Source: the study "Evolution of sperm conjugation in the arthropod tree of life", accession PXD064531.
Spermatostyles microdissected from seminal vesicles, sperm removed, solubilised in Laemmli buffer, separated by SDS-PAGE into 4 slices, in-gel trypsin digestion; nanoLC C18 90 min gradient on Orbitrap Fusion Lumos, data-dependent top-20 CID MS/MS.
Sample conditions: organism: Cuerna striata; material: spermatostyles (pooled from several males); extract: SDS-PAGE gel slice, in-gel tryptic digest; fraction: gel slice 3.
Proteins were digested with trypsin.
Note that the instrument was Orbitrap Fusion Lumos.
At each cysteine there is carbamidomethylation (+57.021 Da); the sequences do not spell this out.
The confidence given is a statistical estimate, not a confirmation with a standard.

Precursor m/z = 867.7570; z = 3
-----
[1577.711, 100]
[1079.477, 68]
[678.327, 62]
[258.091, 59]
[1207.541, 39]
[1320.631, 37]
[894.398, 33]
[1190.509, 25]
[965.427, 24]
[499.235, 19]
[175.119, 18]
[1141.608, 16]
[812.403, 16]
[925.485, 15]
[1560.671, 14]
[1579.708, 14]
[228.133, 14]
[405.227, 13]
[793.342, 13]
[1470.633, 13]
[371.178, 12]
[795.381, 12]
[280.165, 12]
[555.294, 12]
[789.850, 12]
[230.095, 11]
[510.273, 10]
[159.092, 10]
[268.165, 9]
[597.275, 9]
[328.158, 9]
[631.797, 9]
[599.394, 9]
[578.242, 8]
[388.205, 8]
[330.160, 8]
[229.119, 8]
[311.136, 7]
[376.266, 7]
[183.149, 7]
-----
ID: VQANAAWALVPCIQNATDSGEMVR (confidence 0.99)
Modified residues: only the fixed ones; Intensity explained: 78%; Cleavages seen: 14 of 23; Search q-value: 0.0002; Protein match: Armadillo repeat-containing domain-containing protein (g.29962, A0A1B6G3K0); Residues: 293-316; Measured neutral mass: 2600.249 Da
Matched peaks:
-----
[1577.711, 100] = y14
[1079.477, 68] = y10
[678.327, 62] = y6
[258.091, 59] = internal-PC
[1207.541, 39] = y11
[1320.631, 37] = y12
[894.398, 33] = y8
[1190.509, 25] = y11-NH3
[965.427, 24] = y9
[499.235, 19] = internal-PCIQ
[175.119, 18] = y1
[1141.608, 16] = ?
[812.403, 16] = b8
[925.485, 15] = b9
[1560.671, 14] = y14-NH3
[1579.708, 14] = ?
[228.133, 14] = b2
[405.227, 13] = y3
[793.342, 13] = y7
[1470.633, 13] = ?
[371.178, 12] = ?
[795.381, 12] = b8-NH3
[280.165, 12] = ?
[555.294, 12] = b6
[789.850, 12] = ?
[230.095, 11] = internal-PC-CO
[510.273, 10] = ?
[159.092, 10] = immonium W
[268.165, 9] = ?
[597.275, 9] = ?
[328.158, 9] = ?
[631.797, 9] = ?
[599.394, 9] = ?
[578.242, 8] = ?
[388.205, 8] = y3-NH3
[330.160, 8] = ?
[229.119, 8] = ?
[311.136, 7] = ?
[376.266, 7] = ?
[183.149, 7] = ?
-----